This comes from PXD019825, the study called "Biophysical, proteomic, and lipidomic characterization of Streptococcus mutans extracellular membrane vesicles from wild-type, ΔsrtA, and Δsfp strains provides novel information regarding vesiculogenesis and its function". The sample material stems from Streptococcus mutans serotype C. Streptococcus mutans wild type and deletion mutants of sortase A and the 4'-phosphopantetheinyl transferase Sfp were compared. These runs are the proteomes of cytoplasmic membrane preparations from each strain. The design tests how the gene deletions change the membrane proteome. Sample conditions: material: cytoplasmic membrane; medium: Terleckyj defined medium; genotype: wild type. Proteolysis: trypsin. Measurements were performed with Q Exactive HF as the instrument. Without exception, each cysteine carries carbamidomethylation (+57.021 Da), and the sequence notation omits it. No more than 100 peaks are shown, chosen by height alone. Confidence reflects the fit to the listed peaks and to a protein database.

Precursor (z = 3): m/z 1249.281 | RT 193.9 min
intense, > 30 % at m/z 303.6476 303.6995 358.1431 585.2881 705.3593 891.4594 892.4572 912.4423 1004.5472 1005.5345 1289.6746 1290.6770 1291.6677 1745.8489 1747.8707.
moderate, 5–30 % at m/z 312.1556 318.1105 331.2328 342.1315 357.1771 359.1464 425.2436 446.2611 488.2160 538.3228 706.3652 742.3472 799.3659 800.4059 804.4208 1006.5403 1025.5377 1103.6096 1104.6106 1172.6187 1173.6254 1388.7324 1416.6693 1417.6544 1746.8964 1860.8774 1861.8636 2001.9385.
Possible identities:
  GLAMDPDVLLFDEPTSALDPEMVGEVLSVMQDLAK (secure)
Modified residues: none
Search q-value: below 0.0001
Protein match: Amino acid ABC transporter ATP-binding protein (IGS65_005115, A0AAX1K0P0)
Position in protein: 154-188
Taxon: Streptococcus mutans
Precursor neutral mass: 3744.821 Da
Stretches of unproven order: G1-D5, P6-V8, F11-E13, P14-L18, D19-M22, G24-E25, M30-Q31, L33-K35
Fragment ions:
| m/z | ion |
|---|---|
| 331.23 | y3+ |
| 446.26 | y4+ |
| 705.36 | y6+ |
| 804.42 | y7+ |
| 891.46 | y8+ |
| 1004.55 | y9+ |
| 1103.61 | y10+ |
| 1289.67 | y12+ |
| 1388.73 | y13+ |
| 1860.88 | y17+ |
| 488.22 | b5+ |
| 799.37 | b8+ |
| 912.44 | b9+ |
| 1025.54 | b10+ |
| 1416.67 | b13+ |
| 312.16 | internal PDV |
| 318.11 | internal AMD |
| 342.13 | internal DEP |
| 357.18 | internal QDL |
| 358.14 | internal PEM |
| 538.32 | internal PDVLL |
| 585.29 | internal PTSALD |
| 359.15 | internal PEM isotope |
| 706.37 | y6+ isotope |
| 892.46 | y8+ isotope |
| 1290.68 | y12+ isotope |